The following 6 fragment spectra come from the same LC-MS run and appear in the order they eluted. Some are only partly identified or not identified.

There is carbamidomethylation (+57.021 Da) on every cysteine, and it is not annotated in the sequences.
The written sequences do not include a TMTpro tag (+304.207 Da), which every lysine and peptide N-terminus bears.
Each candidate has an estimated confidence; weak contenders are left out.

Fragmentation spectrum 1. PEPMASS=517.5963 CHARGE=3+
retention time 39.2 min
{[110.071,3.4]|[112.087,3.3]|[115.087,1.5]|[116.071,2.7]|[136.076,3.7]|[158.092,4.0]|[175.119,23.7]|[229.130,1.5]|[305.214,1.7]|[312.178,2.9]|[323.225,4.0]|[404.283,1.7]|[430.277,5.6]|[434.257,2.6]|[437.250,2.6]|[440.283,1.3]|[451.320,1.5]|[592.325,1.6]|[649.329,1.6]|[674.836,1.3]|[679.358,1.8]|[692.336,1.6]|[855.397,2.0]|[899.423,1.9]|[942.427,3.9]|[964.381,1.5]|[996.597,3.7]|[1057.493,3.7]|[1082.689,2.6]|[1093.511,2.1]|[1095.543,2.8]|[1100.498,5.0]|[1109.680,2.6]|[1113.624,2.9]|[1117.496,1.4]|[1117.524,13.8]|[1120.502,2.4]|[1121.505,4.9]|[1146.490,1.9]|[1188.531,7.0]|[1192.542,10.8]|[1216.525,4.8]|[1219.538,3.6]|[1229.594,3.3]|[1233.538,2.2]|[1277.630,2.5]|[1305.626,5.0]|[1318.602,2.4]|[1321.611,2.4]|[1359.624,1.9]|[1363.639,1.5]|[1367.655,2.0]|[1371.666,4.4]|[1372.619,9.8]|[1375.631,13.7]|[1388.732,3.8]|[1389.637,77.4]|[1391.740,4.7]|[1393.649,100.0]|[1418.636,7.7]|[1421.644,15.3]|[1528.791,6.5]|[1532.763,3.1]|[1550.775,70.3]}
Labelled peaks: no assignments
Possible sequences: none found
Observed mass: 1549.767 Da

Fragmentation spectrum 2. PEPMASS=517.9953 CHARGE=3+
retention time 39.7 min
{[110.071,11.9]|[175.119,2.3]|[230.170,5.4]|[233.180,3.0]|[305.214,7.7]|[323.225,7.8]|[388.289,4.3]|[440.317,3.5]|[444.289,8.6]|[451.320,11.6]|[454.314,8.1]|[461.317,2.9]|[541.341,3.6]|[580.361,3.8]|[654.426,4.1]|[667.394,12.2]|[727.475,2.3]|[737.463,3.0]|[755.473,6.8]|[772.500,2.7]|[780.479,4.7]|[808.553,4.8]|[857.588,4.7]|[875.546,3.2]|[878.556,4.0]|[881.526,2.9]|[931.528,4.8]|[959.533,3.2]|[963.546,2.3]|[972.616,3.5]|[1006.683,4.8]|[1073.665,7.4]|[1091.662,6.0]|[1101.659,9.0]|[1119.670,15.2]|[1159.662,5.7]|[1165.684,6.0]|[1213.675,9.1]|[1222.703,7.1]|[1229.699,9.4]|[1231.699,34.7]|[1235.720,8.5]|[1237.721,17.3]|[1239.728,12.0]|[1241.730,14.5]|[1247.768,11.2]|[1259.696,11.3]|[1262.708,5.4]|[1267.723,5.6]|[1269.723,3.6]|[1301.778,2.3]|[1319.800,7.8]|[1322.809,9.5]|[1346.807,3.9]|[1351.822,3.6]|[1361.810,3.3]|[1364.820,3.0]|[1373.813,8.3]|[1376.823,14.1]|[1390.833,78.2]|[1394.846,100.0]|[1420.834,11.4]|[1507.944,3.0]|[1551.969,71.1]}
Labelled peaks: 451.320 y1, 580.361 y2, 667.394 y3, 780.479 y4, 881.526 y5, 1091.662 y7, 461.317 b1, 772.500 b4, 972.616 b6, 1101.659 b7, 541.341 b2-17, 654.426 b3-17, 755.473 b4-17, 1073.665 a7, 1551.969 parent, 305.214 whole tag
Possible sequences:
  RPLTLSEK - probable, 90%
Elemental formula: C57[13C]14H124N14[15N]4O19 | Backbone bonds with an ion: 6 of 7 | Observed mass: 1550.964 Da

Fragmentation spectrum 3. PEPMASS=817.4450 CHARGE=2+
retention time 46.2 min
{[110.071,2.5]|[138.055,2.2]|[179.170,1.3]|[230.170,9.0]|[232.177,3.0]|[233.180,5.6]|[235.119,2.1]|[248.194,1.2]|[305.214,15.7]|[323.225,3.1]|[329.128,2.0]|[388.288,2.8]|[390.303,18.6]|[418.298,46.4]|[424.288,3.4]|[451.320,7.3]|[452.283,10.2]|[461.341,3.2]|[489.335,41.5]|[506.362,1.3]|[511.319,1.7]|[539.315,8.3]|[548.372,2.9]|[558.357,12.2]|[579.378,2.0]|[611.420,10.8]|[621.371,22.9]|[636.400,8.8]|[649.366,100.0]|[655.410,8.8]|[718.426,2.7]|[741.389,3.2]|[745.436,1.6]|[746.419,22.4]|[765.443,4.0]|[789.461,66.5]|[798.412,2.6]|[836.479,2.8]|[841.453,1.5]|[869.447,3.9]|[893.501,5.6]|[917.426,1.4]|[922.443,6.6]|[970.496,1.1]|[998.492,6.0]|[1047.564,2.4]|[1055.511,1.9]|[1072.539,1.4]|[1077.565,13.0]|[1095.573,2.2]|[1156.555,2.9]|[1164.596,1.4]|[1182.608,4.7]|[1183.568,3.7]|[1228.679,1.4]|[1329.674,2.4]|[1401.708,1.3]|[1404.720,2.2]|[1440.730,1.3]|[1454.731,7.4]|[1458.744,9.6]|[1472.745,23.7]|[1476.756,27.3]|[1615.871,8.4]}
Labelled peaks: 451.320 y1, 579.378 y2, 636.400 y3, 765.443 y4, 836.479 y5, 893.501 y6, 418.298 b1, 741.389 b3, 798.412 b4, 869.447 b5, 998.492 b6, 1055.511 b7, 1183.568 b8, 390.303 a1, 841.453 a5, 970.496 a6, 305.214 whole tag
Possible sequences:
  IYCGAEGQK - uncertain, 40%
  IYCGAGEQK - outside chance, 35%
  other - outside chance, 25%
These differ by one swap of neighbours.
Observed mass: 1632.875 Da

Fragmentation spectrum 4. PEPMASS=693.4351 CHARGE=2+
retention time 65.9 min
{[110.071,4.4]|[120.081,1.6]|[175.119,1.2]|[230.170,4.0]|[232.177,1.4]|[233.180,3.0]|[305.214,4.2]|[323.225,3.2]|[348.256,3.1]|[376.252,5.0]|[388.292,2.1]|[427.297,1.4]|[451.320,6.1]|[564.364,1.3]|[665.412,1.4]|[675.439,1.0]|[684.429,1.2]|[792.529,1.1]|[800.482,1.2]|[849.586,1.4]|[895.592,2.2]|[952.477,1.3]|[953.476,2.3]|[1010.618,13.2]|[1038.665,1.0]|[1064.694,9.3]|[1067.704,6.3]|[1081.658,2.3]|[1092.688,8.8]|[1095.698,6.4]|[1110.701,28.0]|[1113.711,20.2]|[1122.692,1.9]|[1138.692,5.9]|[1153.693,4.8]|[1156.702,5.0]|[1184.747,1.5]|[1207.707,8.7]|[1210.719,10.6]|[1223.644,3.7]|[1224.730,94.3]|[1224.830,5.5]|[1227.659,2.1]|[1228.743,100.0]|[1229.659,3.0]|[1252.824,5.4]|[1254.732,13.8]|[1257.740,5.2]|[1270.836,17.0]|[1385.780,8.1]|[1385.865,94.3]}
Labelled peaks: no assignments
Possible sequences: no reliable match
Observed mass: 1384.856 Da

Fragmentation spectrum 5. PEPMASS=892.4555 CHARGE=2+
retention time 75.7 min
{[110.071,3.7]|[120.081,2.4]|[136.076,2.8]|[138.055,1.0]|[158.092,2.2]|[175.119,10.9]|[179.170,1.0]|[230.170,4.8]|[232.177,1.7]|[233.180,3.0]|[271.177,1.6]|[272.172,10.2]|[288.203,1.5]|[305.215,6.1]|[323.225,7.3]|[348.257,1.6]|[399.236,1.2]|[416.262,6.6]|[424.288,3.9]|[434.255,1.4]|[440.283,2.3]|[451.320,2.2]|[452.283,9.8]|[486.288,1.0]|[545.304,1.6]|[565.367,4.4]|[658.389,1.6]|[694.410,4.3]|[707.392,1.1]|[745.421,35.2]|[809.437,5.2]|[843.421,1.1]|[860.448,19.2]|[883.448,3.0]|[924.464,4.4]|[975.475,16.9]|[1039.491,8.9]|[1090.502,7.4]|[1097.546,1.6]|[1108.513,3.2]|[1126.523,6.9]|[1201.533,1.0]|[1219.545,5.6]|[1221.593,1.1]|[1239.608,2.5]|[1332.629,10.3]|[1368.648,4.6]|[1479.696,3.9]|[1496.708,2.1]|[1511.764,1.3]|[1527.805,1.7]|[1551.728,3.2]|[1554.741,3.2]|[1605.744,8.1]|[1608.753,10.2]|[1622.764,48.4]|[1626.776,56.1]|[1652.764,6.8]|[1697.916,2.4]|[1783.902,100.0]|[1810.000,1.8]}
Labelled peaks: 175.119 y1, 288.203 y2, 416.262 y3, 545.304 y4, 658.389 y5, 745.421 y6, 860.448 y7, 975.475 y8, 1090.502 y9, 1219.545 y10, 1332.629 y11, 452.283 b1, 565.367 b2, 694.410 b3, 809.437 b4, 924.464 b5, 1039.491 b6, 1126.523 b7, 1239.608 b8, 1368.648 b9, 1496.708 b10, 158.092 y1-17, 271.177 y2-17, 399.236 y3-17, 843.421 y7-17, 1201.533 y10-18, 1108.513 b7-18, 1221.593 b8-18, 424.288 a1, 883.448 parent-18^2+, 1783.902 parent, 120.081 immonium F, 305.215 whole tag
Possible sequences:
  FLEDDDSLEQIR - secure, 99%
Elemental formula: C71[13C]7H123N17[15N]2O28 | Backbone bonds with an ion: 11 of 11 | Observed mass: 1782.896 Da

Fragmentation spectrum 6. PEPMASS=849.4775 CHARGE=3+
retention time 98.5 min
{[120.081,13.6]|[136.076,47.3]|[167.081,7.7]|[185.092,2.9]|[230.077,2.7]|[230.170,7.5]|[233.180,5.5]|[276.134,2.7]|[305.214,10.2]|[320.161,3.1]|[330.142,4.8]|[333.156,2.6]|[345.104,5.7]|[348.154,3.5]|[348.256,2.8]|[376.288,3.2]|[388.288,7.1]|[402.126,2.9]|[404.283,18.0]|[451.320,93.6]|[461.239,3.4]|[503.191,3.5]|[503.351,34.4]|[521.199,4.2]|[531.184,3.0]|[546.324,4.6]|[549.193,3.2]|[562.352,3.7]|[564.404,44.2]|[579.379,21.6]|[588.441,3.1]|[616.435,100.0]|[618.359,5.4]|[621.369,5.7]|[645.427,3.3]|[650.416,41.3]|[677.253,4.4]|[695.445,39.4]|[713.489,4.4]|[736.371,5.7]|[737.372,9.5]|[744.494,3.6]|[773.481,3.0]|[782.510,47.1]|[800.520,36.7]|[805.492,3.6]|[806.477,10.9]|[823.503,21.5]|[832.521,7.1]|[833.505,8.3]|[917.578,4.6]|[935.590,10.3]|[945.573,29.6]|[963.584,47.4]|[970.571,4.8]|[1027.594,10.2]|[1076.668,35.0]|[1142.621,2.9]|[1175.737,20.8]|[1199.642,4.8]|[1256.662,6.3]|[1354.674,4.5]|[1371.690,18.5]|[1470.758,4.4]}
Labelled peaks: 451.320 y1, 564.404 y2, 695.445 y3, 823.503 y4, 970.571 y5, 1027.594 y6, 1142.621 y7, 1199.642 y8, 1256.662 y9, 1371.690 y10, 1470.758 y11, 404.283 b1, 503.351 b2, 616.435 b3, 713.489 b4, 800.520 b5, 963.584 b6, 1076.668 b7, 1175.737 b8, 805.492 y4-18, 806.477 y4-17, 1354.674 y10-17, 782.510 b5-18, 945.573 b6-18, 376.288 a1, 588.441 a3, 935.590 a6, 167.081 int. PS-18, 185.092 int. PS, 230.077 int. N(deam)GG, 276.134 int. FQ, 330.142 int. PSY-18, 333.156 int. GFQ, 345.104 int. N(deam)GGD, 348.154 int. PSY, 461.239 int. LPSY, 120.081 immonium F, 136.076 immonium Y, 305.214 whole tag
Possible sequences:
  VVLPSYLVN(deam)GGDGFQMIK - secure, 99%
Elemental formula: C105[13C]14H190N22[15N]4O32S | Backbone bonds with an ion: 17 of 17 | Observed mass: 2545.411 Da

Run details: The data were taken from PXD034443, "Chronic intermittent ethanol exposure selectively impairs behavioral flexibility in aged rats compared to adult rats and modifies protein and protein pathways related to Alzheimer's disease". Material from Rattus norvegicus was analysed. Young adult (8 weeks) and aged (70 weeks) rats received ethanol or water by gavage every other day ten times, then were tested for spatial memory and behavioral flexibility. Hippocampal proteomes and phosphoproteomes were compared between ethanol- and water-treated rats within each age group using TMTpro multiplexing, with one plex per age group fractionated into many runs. Recorded for this sample: material: hippocampus; time: aged (70 weeks old at start); tmt mix: ethanol gavage and water gavage rats; fraction: 12. Protein cleavage by trypsin. What were the spectra measured on? Q Exactive HF.